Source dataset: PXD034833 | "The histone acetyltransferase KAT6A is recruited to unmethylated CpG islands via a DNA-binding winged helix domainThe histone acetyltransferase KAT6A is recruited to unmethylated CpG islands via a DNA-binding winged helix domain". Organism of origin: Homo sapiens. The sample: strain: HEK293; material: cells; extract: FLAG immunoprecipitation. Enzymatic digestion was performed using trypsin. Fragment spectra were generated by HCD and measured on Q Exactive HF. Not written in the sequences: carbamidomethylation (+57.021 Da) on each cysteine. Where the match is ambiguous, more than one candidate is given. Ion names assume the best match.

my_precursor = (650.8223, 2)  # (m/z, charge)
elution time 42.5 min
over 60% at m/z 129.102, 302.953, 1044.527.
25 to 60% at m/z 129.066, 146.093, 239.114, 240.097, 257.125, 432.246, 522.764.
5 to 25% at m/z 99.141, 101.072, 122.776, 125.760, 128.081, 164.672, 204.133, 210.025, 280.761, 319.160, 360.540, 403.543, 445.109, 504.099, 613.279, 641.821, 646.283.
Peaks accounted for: 1044.527 y8 | 240.097 b2-NH3 | 522.764 y8(2+) | 239.114 b2-H2O | 257.125 b2 | 641.821 parent-H2O(2+) | 101.072 a1
Top hit: QQDFHEVNKR (0.60) / something else (0.40)
Neutral mass: 1299.630 Da